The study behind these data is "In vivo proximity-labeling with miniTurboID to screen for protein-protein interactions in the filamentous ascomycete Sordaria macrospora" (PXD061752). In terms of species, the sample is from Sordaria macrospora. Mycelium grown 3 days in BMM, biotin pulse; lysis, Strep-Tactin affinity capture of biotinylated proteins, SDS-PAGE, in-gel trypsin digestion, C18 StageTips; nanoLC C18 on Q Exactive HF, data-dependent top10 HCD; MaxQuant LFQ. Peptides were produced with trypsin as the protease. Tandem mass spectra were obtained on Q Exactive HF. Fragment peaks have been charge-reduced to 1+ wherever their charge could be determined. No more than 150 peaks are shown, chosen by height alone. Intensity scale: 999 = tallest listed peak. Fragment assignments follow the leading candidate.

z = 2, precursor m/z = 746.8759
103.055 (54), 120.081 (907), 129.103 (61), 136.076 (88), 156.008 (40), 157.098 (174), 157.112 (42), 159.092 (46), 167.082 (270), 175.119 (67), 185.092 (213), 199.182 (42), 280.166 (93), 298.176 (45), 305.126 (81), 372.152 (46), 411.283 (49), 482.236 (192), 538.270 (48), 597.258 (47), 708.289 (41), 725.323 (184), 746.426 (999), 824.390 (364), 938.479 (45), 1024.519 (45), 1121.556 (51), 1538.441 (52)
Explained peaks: 175.119 y1, 482.236 y4, 597.258 y5, 725.323 y6, 824.390 y7, 1121.556 y10, 708.289 y6-NH3, 538.270 b5-H2O, 157.098 internal PS-CO, 167.082 internal PS-H2O, 185.092 internal PS, 280.166 internal PSI-H2O, 298.176 internal PSI, 120.081 F immonium, 136.076 Y immonium
Sequence: (pyro)-QLFPSIVQDGYSR, probability 99%
Chemical formula: C68H101N17O21
Theoretical neutral mass: 1491.7358 Da
Error: +1.0 ppm
Matched intensity: 63%
Bonds covered: 6 of 12
Neutral mass: 1491.737 Da
Residues the ladder does not order: Q1-F3, P4-I6, G10-S12